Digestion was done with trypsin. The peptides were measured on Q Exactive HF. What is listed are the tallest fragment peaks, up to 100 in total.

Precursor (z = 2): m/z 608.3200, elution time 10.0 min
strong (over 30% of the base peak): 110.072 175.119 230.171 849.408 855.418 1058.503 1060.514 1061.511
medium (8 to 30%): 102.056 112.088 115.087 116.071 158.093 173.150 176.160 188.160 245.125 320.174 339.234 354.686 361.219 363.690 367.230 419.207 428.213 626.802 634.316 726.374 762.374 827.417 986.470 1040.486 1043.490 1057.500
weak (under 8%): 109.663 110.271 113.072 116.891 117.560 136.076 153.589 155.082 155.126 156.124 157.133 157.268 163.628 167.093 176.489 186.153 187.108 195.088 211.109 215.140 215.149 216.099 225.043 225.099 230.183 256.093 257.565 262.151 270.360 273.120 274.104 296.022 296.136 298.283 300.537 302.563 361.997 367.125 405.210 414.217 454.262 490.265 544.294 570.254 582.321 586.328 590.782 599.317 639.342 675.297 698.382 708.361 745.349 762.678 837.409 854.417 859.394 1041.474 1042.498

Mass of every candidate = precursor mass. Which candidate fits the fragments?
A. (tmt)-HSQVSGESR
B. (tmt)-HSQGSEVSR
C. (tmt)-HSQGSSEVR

B = (tmt)-HSQGSEVSR. b and y ions that find a matching peak: 8 for A, 16 for B and 12 for C.

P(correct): 99%
Matched peaks:
m/z 230.171: intact tag
m/z 110.072: Imm-H
m/z 849.408: y8
m/z 175.119: y1
m/z 855.418: b6
m/z 367.230: b1
m/z 112.088: Imm-R-NH3
m/z 158.093: y1-NH3
m/z 339.234: a1
m/z 361.219: y3
m/z 245.125: y2-NH3
m/z 827.417: a6
m/z 634.316: y6
m/z 428.213: b6^2
m/z 726.374: b5
m/z 363.690: b5^2
m/z 320.174: b4^2
m/z 102.056: Imm-E
m/z 419.207: b6-H2O^2
m/z 762.374: y7
m/z 354.686: b5-H2O^2
m/z 639.342: b4
m/z 599.317: parent-H2O^2
m/z 454.262: b2
m/z 582.321: b3
m/z 490.265: y4
m/z 256.093: int GSE-H2O
m/z 708.361: b5-H2O
m/z 262.151: y2
m/z 837.409: b6-H2O
m/z 698.382: a5
m/z 274.104: int GSE
m/z 216.099: int SQ
m/z 273.120: int SQG
m/z 745.349: y7-NH3
m/z 187.108: int VS